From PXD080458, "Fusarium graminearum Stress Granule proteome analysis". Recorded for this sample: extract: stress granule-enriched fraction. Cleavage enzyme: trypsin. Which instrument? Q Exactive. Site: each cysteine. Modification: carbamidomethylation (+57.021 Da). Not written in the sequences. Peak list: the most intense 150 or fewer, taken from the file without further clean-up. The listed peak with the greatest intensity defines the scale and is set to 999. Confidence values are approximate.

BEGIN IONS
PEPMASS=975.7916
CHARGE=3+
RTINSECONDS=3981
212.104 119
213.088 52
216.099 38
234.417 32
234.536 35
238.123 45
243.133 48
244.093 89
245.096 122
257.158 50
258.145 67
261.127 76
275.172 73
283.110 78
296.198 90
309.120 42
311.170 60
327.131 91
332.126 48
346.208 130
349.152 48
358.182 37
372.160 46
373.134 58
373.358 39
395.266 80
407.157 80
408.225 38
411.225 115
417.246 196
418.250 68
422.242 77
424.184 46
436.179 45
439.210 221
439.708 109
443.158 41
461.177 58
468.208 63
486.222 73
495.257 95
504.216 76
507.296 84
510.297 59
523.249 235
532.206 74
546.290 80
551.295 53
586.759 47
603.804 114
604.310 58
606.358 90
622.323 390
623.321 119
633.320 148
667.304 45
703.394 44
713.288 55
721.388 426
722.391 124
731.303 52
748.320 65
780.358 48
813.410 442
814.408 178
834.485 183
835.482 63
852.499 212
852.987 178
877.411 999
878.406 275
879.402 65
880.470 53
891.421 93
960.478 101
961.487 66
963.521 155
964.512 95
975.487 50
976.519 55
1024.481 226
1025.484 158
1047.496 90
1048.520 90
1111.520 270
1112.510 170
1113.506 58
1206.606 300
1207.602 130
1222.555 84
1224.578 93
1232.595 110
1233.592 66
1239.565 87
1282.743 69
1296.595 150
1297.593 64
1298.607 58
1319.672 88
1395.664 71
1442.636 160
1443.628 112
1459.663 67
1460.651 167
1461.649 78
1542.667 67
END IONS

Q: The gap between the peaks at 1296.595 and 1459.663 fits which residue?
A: The spacing comes out at 163.068. That corresponds to tyrosine (Y), residue mass 163.063.

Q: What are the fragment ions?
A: 275.172 is y2 +QK, 346.208 is y3 +A, 417.246 is y4 +A, 546.290 is y5 +E, 633.320 is y6 +S, 780.358 is y7 +M[+15.9949], 877.411 is y8 +P, 439.210 is y8++, 1024.481 is y9 +F, 1111.520 is y10 +S, 1239.565 is y11 +Q, 1296.595 is y12 +G, 1459.663 is y13 +Y, 213.088 is b2 +DP, 327.131 is b3 +N, 424.184 is b4 +P, 523.249 is b5 +V, 622.323 is b6 +V, 721.388 is b7 +V, 834.485 is b8 +L, 963.521 is b9 +E, 1206.606 is b11 +NE, 1319.672 is b12 +L, 258.145 is y2-NH3, 813.410 is y8-CH4SO, 960.478 is y9-CH4SO, 1222.555 is y11-NH3, 1232.595 is y12-CH4SO, 1395.664 is y13-CH4SO, 1442.636 is y13-NH3, 309.120 is b3-H2O, 407.157 is b4-NH3, 495.257 is a5, 212.104 is int PN, 216.099 is int QS, 243.133 is int LE, 244.093 is int EN, 245.096 is int PM[+15.9949], 261.127 is int LM[+15.9949], 296.198 is int PVV, 311.170 is int NPV, 332.126 is int PM[+15.9949]S, 349.152 is int YGQ, 373.134 is int ENE, 395.266 is int PVVV, 408.225 is int PNPV, 486.222 is int LENE, 504.216 is int NELM[+15.9949], 507.296 is int PNPVV, 532.206 is int PM[+15.9949]SEA, 418.250 is y4 isotope, 439.708 is y8++ isotope, 623.321 is b6 isotope, 722.391 is b7 isotope, 814.408 is y8-CH4SO isotope, 835.482 is b8 isotope, 878.406 is y8 isotope, 879.402 is y8 2nd isotope, 961.487 is y9-CH4SO isotope, 1025.484 is y9 isotope, 1207.602 is b11 isotope, 1233.592 is y12-CH4SO isotope, 1297.593 is y12 isotope, 1298.607 is y12 2nd isotope, 1443.628 is y13-NH3 isotope

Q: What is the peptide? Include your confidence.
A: DPNPVVVLENELM[+15.9949]YGQSFPM[+15.9949]SEAAQK, probability 99%

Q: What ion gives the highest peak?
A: The peak at m/z 877.411 comes from y8, that is, the last 8 residues (PMSEAAQK), charge 1+.

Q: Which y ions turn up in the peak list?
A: y2, y3, y4, y5, y6, y7, y8, y9, y10, y11, y12 and y13.

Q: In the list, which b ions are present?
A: b2, b3, b4, b5, b6, b7, b8, b9, b11 and b12.

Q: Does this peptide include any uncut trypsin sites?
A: No site was missed.